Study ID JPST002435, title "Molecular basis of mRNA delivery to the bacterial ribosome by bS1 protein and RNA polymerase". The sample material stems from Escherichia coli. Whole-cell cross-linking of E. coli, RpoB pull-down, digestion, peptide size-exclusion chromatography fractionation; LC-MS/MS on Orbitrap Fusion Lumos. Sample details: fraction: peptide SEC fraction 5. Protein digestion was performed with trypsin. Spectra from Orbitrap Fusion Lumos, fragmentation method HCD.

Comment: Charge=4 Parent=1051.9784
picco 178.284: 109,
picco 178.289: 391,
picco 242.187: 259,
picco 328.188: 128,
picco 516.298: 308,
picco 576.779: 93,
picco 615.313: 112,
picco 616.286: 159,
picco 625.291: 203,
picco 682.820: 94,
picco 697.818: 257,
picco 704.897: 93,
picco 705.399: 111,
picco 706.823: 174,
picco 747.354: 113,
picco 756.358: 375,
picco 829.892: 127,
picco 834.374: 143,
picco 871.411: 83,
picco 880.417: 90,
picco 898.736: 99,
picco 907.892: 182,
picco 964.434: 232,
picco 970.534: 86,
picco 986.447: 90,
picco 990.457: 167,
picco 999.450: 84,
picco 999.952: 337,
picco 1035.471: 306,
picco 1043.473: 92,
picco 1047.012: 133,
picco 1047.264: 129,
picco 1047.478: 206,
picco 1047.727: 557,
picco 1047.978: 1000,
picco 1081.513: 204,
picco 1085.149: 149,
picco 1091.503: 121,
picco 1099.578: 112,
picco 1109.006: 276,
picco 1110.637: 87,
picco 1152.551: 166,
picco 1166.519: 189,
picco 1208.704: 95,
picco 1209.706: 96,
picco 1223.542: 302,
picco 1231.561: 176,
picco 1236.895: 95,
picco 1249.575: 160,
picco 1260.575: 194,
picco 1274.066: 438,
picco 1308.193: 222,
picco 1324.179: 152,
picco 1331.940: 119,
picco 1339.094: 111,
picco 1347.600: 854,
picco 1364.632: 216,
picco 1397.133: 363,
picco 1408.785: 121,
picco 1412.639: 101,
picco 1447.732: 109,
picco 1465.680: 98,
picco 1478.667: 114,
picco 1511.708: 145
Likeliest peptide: VTGDKNPDYTGTYVFTNDFAALM(ox)SDTPDAPESHDPLMR, 99%
Modifications: oxidation on M23 | Formula: C182H270N46O65S2 | Calculated mass: 4203.8678 Da | Explained intensity: 77% | Cleavages seen: 20 of 37 | Protein match: Galactose-1-phosphate uridylyltransferase (galT, P09148) | Protein positions: 61-98 | Observed mass: 4203.884 Da
Peak annotations: 516.298 is y4 | 1081.513 is y9 | 1152.551 is y10 | 576.779 is y10++ | 1364.632 is y12 | 682.820 is y12++ | 1465.680 is y13 | 834.374 is y15++ | 907.892 is y16++ | 964.434 is y17++ | 999.952 is y18++ | 1035.471 is y19++ | 1109.006 is y20++ | 1166.519 is y21++ | 1223.542 is y22++ | 1274.066 is y23++ | 1347.600 is y24++ | 898.736 is y24+++ | 1397.133 is y25++ | 1478.667 is y26++ | 615.313 is b6 | 990.457 is b9 | 1091.503 is b10 | 1249.575 is b12 | 625.291 is b12++ | 1412.639 is b13 | 706.823 is b13++ | 1511.708 is b14 | 756.358 is b14++ | 829.892 is b15++ | 880.417 is b16++ | 1339.094 is y24-NH3++ | 1231.561 is b12-H2O | 616.286 is b12-H2O++ | 697.818 is b13-H2O++ | 747.354 is b14-H2O++ | 871.411 is b16-H2O++ | 986.447 is b18-NH3++ | 1260.575 is b23-H2O++ | 1047.478 is prec-H2O++++ | 1047.727 is prec-NH3++++ | 1047.978 is prec-NH3++++ isotope